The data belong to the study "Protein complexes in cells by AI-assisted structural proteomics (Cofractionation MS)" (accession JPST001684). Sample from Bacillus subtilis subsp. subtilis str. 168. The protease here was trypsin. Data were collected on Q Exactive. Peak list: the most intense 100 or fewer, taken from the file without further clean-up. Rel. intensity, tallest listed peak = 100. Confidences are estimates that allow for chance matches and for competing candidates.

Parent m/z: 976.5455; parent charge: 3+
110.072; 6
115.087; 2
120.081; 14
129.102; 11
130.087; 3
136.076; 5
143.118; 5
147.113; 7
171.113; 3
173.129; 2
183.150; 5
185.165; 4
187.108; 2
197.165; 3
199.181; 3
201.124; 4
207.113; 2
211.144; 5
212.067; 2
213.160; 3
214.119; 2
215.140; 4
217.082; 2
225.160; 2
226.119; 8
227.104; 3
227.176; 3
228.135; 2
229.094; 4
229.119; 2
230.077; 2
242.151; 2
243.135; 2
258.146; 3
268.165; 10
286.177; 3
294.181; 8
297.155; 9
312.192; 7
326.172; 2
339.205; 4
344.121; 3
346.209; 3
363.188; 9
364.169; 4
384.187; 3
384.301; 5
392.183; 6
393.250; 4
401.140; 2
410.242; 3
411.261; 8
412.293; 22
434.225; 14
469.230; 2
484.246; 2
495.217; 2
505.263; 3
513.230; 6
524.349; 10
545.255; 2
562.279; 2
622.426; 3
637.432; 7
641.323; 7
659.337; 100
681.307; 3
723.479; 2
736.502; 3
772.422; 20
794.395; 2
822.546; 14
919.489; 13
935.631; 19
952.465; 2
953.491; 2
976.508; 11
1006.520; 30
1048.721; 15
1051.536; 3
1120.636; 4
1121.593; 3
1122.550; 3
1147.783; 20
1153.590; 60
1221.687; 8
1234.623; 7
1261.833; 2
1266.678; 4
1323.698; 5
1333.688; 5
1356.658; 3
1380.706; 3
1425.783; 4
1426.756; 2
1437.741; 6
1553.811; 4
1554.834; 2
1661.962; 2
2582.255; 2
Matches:
  KLGIPLTVILVNNDGGGIFSFLPQASEK	very strong, 99%
Modified residues: none | Chemical formula: C135H219N33O39 | Theoretical neutral mass: 2926.6168 Da | Intensity explained: 80% | Bond coverage: 21 of 27 | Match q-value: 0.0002 | Taxon: Bacillus subtilis | Observed mass: 2926.615 Da | Residues the ladder does not order: K1-I4, P5-L6, N13-D14, S26-E27
Annotated peaks: 120.081: imm. F; 129.102: y1-H2O; 130.087: y1-NH3; 143.118: int LG-CO; 147.113: y1; 171.113: int LG; 173.129: int TV-CO; 183.150: int IP-CO; 185.165: int VI-CO; 199.181: int IL-CO; 201.124: int TV; 211.144: int IP; 213.160: int VI; 214.119: int VN; 215.140: int LT; 217.082: int SE; 225.160: b2-NH3; 226.119: int PQ; 227.176: int IL; 228.135: int GGI; 229.094: int NN; 230.077: int ND; 258.146: y2-H2O; 268.165: int GIP; 294.181: int PLT-H2O; 297.155: int PQA; 312.192: int PLT; 339.205: int LPQ; 344.121: int NND; 363.188: y3; 384.187: int PQAS; 401.140: int NNDG; 410.242: int LPQA; 411.261: int PLTV; 412.293: b4; 434.225: y4; 513.230: int PQASE; 524.349: int PLTVI; 545.255: y5-NH3; 562.279: y5; 622.426: b6; 637.432: int PLTVIL; 641.323: y6-H2O; 659.337: y6; 723.479: b7; 772.422: y7; 822.546: b8; 919.489: y8; 935.631: b9; 1006.520: y9; 1048.721: b10; 1147.783: b11; 1153.590: y10; 1261.833: b12; 1266.678: y11; 1323.698: y12; 1380.706: y13; 1437.741: y14; 1661.962: b17